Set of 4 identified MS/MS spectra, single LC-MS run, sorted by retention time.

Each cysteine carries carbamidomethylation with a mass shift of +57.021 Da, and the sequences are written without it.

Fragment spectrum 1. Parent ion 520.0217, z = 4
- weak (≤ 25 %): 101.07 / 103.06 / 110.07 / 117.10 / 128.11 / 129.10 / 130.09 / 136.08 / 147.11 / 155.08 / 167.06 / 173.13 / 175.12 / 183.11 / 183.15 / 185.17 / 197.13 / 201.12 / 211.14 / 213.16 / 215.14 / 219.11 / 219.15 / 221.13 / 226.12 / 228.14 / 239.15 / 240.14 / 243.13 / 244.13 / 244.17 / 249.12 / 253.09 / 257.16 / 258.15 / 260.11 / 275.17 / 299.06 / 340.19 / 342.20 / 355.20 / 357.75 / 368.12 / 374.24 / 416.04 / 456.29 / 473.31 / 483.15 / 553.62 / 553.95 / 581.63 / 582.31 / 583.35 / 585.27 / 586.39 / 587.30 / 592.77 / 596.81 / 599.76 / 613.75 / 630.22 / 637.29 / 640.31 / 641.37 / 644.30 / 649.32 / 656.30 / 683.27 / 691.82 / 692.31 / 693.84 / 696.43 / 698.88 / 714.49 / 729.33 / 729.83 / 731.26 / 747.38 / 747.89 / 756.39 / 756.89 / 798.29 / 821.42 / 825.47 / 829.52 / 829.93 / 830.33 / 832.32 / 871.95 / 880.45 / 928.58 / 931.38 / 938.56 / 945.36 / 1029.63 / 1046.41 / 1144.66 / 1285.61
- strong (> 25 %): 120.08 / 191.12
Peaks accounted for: y1 +K 147.11, y2 +Q 275.17, y3 +V 374.24, y4 +V 473.31, y5 +I 586.39, y6 +K 714.49, y6++ 357.75, y7 +D 829.52, y8 +V 928.58, y9 +T 1029.63, y10 +D 1144.66, y11++ +H 641.37, y12++ +D 698.88, y13++ +D 756.39, y14++ +F 829.93, y14+++ 553.62, y15++ +T 880.45, y15+++ 587.30, b2 +AF 219.11, y1-H2O 129.10, y1-NH3 130.09, y2-H2O 257.16, y2-NH3 258.15, y4-NH3 456.29, y13-H2O++ 747.38, y13-NH3++ 747.89, a2 191.12, int VT-CO 173.13, int VT-H2O 183.11, int IV-CO 185.17, int VT 201.12, int IV 213.16, int TF-CO 221.13, int VQ 228.14, int DK 244.13, int TF 249.12, int DH 253.09, int DDH 368.12, int DDHD 483.15, immonium Q 101.07, immonium H 110.07, immonium F 120.08, y14+++ 13C 553.95, y13++ 13C 756.89
Top hit: AFVTFDDHDTVDKIVVQK (0.99)

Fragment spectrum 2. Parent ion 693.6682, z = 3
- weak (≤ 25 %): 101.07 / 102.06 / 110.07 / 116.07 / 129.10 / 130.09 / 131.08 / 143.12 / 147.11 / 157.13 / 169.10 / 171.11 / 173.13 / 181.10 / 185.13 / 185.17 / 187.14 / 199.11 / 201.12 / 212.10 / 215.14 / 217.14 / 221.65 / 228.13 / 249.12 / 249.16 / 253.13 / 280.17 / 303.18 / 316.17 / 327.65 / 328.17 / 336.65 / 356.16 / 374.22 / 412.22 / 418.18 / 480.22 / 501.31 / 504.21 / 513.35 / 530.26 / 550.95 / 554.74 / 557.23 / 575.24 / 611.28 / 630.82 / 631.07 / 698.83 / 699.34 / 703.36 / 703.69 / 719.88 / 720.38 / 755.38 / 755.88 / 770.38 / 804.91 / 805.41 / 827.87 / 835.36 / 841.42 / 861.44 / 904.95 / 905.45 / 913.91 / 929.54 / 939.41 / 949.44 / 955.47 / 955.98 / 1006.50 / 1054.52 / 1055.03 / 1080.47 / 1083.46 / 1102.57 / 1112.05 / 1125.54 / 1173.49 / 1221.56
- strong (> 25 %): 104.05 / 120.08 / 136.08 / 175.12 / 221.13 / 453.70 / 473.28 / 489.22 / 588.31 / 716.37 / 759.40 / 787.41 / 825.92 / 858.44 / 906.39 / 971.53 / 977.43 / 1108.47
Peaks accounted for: y1 +R 175.12, y2 +Q 303.18, y3 +A 374.22, y4 +V 473.28, y5 +D 588.31, y6 +Q 716.37, y7 +A 787.41, y8 +A 858.44, y9 +L 971.53, y10 +M 1102.57, b5 575.24, b6++ +P 336.65, b7 +Y 835.36, b7++ 418.18, b8 +A 906.39, b8++ 453.70, b9 +A 977.43, b9++ 489.22, b10 +M 1108.47, b10++ 554.74, b11 +L 1221.56, b11++ 611.28, y6-NH3 699.34, y7-NH3 770.38, y8-NH3 841.42, b5-H2O 557.23, b6-H2O++ 327.65, b9-H2O++ 480.22, a9 949.44, a10 1080.47, int VA-CO 143.12, int LA-CO 157.13, int VA 171.11, int LA 185.13, int AML 316.17, immonium Q 101.07, immonium E 102.06, immonium M 104.05, immonium Y 136.08
Top hit: RDESSPYAAMLAAQDVAQR (0.99)

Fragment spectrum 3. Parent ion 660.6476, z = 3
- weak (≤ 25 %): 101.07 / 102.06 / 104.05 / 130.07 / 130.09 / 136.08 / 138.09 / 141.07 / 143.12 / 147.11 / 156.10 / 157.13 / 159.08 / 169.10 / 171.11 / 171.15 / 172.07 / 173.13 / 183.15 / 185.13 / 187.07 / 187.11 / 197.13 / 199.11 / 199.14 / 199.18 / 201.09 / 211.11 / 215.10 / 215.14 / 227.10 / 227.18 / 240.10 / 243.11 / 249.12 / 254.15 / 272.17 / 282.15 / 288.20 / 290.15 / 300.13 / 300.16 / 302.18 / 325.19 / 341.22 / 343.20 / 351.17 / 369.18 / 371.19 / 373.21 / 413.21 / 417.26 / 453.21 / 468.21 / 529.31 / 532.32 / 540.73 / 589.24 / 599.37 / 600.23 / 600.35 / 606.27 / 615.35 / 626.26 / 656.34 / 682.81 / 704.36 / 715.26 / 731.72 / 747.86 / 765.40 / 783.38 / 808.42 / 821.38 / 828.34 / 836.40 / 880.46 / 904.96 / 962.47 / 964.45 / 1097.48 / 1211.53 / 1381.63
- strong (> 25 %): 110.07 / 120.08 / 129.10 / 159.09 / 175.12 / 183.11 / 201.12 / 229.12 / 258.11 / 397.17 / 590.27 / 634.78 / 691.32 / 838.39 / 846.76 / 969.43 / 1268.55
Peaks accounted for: y1 +R 175.12, y2 +D 290.15, y3 +Y 453.21, y4 +H 590.27, y5 +T 691.32, y6 +F 838.39, y7 +M 969.43, y8 +Q 1097.48, y9 +N 1211.53, y9++ 606.27, y10 +G 1268.55, y10++ 634.78, y11 +L 1381.63, y12++ +I 747.86, y13++ +A 783.38, b2 +Q[+0.9840]V 229.12, b3 +A 300.16, y8-NH3++ 540.73, y10-NH3++ 626.26, y11-NH3++ 682.81, b2-H2O 211.11, b3-H2O 282.15, b4-H2O 397.17, b5-H2O 468.21, a1 102.06, a2 201.12, int VA-CO 143.12, int AI-CO 157.13, int AD-CO 159.08, int VA 171.11, int GN 172.07, int AI 185.13, int AD 187.07, int IL-CO 199.18, int IL 227.18, int NQ 243.11, int FT 249.12, int ADA 258.11, int GNQ 300.13, int ADAI 371.19, int LGNQ 413.21, immonium Q 101.07, immonium M 104.05, immonium H 110.07, immonium F 120.08, immonium Y 136.08
Top hit: Q[+0.9840]VADAILGNQMFTHYDR (0.99)

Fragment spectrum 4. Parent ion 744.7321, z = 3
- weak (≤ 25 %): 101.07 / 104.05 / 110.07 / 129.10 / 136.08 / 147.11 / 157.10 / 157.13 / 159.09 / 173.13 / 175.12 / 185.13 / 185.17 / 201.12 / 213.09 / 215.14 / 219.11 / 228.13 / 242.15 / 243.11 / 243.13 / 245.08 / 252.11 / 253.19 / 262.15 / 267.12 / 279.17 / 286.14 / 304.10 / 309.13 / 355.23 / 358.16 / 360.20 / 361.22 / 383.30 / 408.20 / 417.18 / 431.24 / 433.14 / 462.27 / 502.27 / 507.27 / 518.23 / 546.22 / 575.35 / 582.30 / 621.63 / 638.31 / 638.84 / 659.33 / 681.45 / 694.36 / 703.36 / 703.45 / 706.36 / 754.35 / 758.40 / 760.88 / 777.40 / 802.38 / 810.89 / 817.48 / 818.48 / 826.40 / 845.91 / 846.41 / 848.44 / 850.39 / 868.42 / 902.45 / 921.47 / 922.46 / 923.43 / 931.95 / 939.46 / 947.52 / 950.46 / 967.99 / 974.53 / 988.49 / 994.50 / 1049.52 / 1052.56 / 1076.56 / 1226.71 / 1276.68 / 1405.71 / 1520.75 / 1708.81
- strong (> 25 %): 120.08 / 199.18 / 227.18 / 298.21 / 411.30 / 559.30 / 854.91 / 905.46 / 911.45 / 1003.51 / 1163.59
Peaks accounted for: y1 +R 175.12, y2 +S 262.15, y3 +V 361.22, y4 +T 462.27, y5 +L 575.35, y6 +K 703.45, y7 +D 818.48, y8 +E 947.52, y9 +E 1076.56, y10 +S 1163.59, y10++ 582.30, y11 +L 1276.68, y11++ 638.84, y12 +E 1405.71, y12++ 703.36, y13 +D 1520.75, y13++ 760.88, y14++ +M 826.40, y15 +G 1708.81, y15++ 854.91, y16++ +L 911.45, y17++ +I 967.99, y18++ +A 1003.51, b2 +II 227.18, b3 +A 298.21, b4 +I 411.30, y5-H2O++ 279.17, y12-H2O++ 694.36, y15-H2O++ 845.91, y16-H2O++ 902.45, y18-H2O++ 994.50, a2 199.18, a4 383.30, int IA-CO 157.13, int LS-CO 173.13, int IA 185.13, int LS 201.12, int LT 215.14, int EL 243.13, int DE 245.08, int GMD 304.10, int AILG 355.23, int DEL 358.16, int LGMD 417.18, int GMDE 433.14, immonium M 104.05, y15-H2O++ 13C 846.41
Top hit: IIAILGMDELSEEDKLTVSR (0.99)

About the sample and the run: The sample was taken from Homo sapiens. Sample details: material: kidney tissue; method: LC-MS/MS, Q Exactive HF. Acquired with HCD fragmentation.